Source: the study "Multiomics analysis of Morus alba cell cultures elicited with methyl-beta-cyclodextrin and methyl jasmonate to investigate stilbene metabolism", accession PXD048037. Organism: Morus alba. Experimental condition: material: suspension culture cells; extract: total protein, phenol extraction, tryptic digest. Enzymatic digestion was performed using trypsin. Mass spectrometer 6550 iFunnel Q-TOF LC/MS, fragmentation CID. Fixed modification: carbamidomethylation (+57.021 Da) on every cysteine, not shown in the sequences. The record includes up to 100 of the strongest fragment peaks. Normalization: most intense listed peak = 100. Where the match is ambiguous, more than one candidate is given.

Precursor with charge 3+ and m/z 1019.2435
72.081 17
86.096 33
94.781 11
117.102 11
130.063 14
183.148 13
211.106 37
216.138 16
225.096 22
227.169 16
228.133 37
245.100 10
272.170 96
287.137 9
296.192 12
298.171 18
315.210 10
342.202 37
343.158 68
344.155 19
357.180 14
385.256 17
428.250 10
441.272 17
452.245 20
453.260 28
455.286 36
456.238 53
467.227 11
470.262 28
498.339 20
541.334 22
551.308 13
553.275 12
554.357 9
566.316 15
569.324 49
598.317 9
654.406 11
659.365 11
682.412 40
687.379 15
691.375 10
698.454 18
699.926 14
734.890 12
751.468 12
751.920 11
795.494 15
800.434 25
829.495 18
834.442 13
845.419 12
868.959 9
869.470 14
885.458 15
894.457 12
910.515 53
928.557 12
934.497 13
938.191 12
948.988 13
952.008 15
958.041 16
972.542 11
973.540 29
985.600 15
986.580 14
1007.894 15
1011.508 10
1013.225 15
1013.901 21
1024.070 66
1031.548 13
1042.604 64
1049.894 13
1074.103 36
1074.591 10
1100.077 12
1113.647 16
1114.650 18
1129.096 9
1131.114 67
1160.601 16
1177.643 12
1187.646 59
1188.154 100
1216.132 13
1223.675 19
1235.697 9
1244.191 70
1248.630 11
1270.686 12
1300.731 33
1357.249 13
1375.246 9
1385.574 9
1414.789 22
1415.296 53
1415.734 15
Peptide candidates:
1) VQDLLLLDVTPLSLGIETAGGVMTVLIPR and a sodium ion in place of a proton (+21.982 Da), position not fixed by the fragments (confidence 45%)
2) VQDLLLLDVTPLSLGLETAGGVMTVLIPR and a sodium ion in place of a proton (+21.982 Da), position not fixed by the fragments (confidence 45%)
The I/L forms fit the peaks equally well.
Neutral mass: 3054.709 Da
Explained peaks for the first candidate: 272.170 y2, 385.256 y3, 498.339 y4, 698.454 y6, 829.495 y7, 928.557 y8, 1042.604 y10, 1113.647 y11, 973.540 y19²⁺, 1024.070 y20²⁺, 1131.114 y22²⁺, 1187.646 y23²⁺, 1244.191 y24²⁺, 1300.731 y25²⁺, 1414.789 y27²⁺, 228.133 b2, 343.158 b3, 456.238 b4, 569.324 b5, 682.412 b6, 795.494 b7, 910.515 b8, 1235.697 y24-NH3²⁺, 211.106 b2-NH3, 551.308 b5-H2O, 428.250 a4, 541.334 a5, 1013.225 precursor-H2O³⁺, 342.202 internal-DLL, 441.272 internal-LLDV, 455.286 internal-DLLL, 470.262 internal-QDLL, 72.081 Imm-V, 86.096 Imm-L/I, 1114.650 y11 13C, 1188.154 y23²⁺ 13C, 1415.296 y27²⁺ 13C